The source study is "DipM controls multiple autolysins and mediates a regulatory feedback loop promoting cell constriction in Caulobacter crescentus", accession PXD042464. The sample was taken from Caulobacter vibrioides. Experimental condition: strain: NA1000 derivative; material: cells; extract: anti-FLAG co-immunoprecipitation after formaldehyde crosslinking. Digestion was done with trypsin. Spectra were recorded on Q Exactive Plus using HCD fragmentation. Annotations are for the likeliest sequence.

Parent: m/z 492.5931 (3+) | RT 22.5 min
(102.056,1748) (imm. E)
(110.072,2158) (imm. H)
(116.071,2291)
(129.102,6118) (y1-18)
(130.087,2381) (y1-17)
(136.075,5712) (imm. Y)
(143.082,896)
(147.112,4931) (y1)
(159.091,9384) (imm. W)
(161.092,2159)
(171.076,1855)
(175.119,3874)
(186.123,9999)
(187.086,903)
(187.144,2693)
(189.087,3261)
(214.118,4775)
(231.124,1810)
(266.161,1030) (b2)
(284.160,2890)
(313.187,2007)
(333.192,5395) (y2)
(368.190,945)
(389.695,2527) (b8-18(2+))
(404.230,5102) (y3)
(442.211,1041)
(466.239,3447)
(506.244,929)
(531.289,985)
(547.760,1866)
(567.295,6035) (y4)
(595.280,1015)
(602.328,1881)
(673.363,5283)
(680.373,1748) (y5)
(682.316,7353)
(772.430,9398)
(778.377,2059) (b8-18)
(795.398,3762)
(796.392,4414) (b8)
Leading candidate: KHGVSEGTIYAWK
ID confidence: 99%
Alternative assignments: none found
Chemical formula: C68H102N18O19
Monoisotopic mass: 1474.7569 Da
Share of listed intensity explained: 44%
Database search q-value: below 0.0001
Taxon: Caulobacter vibrioides
Neutral mass: 1474.757 Da